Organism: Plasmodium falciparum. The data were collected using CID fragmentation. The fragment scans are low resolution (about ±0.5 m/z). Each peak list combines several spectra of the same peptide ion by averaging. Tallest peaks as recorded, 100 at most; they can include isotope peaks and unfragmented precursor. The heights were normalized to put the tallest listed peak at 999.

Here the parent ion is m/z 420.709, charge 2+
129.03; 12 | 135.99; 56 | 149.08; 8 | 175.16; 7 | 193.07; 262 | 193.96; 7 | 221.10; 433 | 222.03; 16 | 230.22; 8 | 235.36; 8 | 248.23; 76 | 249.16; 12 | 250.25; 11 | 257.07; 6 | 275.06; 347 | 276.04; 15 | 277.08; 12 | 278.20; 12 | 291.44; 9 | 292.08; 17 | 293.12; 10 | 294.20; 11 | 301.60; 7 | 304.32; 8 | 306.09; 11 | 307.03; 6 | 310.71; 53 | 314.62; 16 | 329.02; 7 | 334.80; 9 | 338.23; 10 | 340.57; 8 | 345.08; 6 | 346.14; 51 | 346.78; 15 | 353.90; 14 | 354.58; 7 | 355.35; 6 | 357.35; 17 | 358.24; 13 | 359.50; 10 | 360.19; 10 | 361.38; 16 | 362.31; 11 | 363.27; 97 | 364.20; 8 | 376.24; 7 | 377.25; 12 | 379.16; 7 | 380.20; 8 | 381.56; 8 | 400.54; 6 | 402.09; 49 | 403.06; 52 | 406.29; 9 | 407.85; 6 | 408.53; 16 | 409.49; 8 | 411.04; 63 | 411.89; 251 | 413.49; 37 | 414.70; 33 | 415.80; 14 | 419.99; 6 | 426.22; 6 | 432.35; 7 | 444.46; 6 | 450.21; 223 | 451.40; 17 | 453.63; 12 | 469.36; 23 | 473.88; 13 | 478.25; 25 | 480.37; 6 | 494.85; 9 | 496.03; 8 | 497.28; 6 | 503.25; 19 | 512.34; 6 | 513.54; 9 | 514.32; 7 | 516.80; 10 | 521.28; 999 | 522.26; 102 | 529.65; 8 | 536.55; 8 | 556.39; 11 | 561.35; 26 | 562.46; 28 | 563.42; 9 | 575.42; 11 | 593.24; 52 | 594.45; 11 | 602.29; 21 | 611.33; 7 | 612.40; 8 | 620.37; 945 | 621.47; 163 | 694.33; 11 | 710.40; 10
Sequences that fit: {"GYVASDTK": 0.99}
Molecular formula: C36H57N9O14
Monoisotopic mass: 839.4025 Da
Share of listed intensity explained: 74%
Cleavages seen: 5 of 7
Matched peaks: 135.99: imm Y | 193.07: a2 | 221.10: b2 | 248.23: y2 | 310.71: y6++ | 346.14: y3-NH3 | 363.27: y3 | 364.20: y3 13C | 411.89: precursor-H2O++ | 450.21: y4 | 451.40: y4 13C | 478.25: b5 | 521.28: y5 | 522.26: y5 13C | 593.24: b6 | 602.29: y6-H2O | 620.37: y6 | 621.47: y6 13C